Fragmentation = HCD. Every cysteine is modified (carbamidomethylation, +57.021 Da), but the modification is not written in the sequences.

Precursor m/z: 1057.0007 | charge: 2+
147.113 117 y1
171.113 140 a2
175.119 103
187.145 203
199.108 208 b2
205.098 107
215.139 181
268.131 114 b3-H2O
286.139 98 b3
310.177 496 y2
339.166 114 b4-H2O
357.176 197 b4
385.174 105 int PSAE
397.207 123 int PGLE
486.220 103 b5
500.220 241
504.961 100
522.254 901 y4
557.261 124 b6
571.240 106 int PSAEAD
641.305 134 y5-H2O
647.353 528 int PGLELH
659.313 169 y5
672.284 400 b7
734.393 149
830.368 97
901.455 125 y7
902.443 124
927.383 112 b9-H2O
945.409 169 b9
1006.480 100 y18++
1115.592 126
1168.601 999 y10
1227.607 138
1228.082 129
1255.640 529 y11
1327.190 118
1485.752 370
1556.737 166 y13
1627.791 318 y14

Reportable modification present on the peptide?
Nope.

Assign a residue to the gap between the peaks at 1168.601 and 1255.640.
They sit 87.039 apart, and that matches serine (S) (residue mass 87.032).

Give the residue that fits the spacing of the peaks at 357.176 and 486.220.
A residue mass of 129.043, that of glutamate (E), matches the observed gap of 129.044.

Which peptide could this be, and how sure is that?
TPSAEADWSPGLELHPDYK, probability 99%